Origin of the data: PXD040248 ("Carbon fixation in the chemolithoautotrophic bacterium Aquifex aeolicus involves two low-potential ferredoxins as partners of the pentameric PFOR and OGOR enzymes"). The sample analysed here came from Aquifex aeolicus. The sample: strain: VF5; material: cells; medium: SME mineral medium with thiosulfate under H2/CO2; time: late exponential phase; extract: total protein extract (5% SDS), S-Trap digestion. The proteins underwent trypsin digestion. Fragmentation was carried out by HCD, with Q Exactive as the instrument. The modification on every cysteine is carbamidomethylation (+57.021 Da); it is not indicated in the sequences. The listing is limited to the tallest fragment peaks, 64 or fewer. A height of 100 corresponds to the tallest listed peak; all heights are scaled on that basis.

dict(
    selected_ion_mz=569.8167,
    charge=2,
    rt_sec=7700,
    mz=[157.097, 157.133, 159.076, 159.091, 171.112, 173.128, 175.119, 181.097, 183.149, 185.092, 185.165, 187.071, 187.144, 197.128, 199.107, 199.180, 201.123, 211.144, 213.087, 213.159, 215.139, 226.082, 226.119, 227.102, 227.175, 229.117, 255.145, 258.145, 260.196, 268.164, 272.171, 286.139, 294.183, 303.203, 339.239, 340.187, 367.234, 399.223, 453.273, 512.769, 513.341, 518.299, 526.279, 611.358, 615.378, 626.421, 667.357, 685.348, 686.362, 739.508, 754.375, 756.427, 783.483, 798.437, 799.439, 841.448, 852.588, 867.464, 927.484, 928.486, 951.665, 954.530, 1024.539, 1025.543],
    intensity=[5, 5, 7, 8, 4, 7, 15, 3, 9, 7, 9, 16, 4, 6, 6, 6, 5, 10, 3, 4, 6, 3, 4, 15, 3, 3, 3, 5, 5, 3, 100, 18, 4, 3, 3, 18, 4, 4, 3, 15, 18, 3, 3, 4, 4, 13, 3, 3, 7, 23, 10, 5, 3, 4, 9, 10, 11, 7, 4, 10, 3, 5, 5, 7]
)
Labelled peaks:
175.119 → y(1)+
272.171 → y(2)+
686.362 → y(5)+
799.439 → y(6)+
928.486 → y(7)+
1025.543 → y(8)+
211.144 → b(2)+
340.187 → b(3)+
453.273 → b(4)+
867.464 → b(7)+
255.145 → y(2)-NH3+
183.149 → a(2)+
754.375 → int. PELWLD
159.091 → Imm-W
Possible sequences: {"LPELWLDPR": "secure"}
PTMs: none | Monoisotopic mass: 1137.6182 Da | Mass error: +0.5 ppm | Explained intensity: 40% | Cleavages seen: 6 of 8 | Protein match: Cytochrome oxidase d subunit I (cydA, O67370) | Species: Aquifex aeolicus | Measured neutral mass: 1137.619 Da | Cleavage: one end was not made by the enzyme